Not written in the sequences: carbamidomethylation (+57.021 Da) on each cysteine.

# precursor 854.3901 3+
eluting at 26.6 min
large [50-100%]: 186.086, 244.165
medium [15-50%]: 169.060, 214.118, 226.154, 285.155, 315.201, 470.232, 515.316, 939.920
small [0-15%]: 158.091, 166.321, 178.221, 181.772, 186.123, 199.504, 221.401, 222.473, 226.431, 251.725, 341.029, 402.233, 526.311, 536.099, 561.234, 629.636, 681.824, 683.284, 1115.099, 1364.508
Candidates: {"ANVNANVNAESDSYDRNPDLSAPK": "very likely, 90%"}
Chemical formula: C105H165N33O42; Monoisotopic mass: 2560.1790 Da; Precursor mass error: -11.9 ppm; Explained intensity: 71%; Backbone bonds with an ion: 9 of 23; Source protein: Hypothetical lipoprotein (Fjoh_0971, A5FLB3); Protein positions: 39-62; Species: Flavobacterium johnsoniae; Measured neutral mass: 2560.148 Da
Ion assignments:
| m/z | ion |
|---|---|
| 186.086 | b(2) |
| 244.165 | y(2) |
| 939.920 | y(17)++ |
| 169.060 | b(2)-NH3 |
| 285.155 | b(3) |
| 214.118 | int NV |
| 315.201 | y(3) |
| 515.316 | y(5) |
| 226.154 | y(2)-H2O |
| 470.232 | b(5) |
| 402.233 | y(4) |
| 681.824 | y(12)++ |
| 186.123 | int NV-CO |
| 158.091 | a(2) |

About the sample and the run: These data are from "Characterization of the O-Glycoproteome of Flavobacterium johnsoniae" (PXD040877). The sample under study is from Flavobacterium johnsoniae UW101. Sample conditions: strain: UW101; material: soluble fraction; extract: SDS-PAGE gel bands, trypsin digest. Proteins were cut into peptides with trypsin. Acquired on Orbitrap Fusion Lumos.